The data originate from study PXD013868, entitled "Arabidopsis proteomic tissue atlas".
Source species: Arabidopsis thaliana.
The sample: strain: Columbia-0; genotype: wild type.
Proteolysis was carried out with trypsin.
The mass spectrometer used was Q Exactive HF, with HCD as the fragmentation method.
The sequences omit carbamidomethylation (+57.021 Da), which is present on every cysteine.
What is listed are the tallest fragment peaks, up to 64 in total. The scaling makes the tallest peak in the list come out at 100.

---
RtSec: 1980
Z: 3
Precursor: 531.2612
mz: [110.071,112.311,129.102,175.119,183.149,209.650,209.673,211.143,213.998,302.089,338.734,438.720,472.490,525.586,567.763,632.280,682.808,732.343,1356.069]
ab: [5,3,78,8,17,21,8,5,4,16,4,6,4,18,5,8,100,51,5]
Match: KVTEEEEETWRR (99%)
Mods: none; Molecular formula: C67H106N20O25; Precursor mass error: -1.3 ppm; Share of listed intensity explained: 55%; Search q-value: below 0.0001; Precursor neutral mass: 1590.762 Da; Order not shown by the fragments: E7-R11
Fragment assignments: y10^2 at 682.808; y11^2 at 732.343; precursor-17^3 at 525.586; y1 at 175.119; y9^2 at 632.280; y6^2 at 438.720; y8^2 at 567.763; b2-17 at 211.143